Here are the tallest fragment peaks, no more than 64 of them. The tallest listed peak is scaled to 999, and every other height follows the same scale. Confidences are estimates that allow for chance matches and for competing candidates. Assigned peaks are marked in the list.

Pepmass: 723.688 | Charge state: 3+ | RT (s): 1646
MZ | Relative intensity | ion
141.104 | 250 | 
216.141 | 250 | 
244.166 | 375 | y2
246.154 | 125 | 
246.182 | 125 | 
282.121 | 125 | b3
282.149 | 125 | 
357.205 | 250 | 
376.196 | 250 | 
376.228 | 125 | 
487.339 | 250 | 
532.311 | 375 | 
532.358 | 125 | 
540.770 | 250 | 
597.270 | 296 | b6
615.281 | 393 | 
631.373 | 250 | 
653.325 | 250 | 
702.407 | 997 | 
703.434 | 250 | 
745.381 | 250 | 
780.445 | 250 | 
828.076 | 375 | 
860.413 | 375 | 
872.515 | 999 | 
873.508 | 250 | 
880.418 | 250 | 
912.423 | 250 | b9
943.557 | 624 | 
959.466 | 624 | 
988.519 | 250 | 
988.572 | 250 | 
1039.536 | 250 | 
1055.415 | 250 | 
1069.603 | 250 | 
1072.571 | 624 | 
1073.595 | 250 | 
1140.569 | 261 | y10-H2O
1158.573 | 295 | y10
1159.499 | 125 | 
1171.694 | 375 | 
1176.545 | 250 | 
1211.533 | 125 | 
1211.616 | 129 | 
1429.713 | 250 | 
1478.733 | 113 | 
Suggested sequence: GHSSDLVESVSLVDDFTHPK
Estimated confidence: probable
Formula: C94H145N25O34
Explained intensity: 12%
Bonds covered: 5 of 19
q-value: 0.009
Order not shown by the fragments: G1-S3, S4-L6, V7-S9, S11-H18, P19-K20

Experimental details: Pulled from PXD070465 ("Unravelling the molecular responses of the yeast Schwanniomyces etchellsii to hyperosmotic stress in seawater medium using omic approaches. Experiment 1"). Experimental condition: organism: Schwanniomyces etchellsii; strain: CECT 11406; material: yeast cells. The peptides come from proteins digested with trypsin. Acquired on TripleTOF 6600+.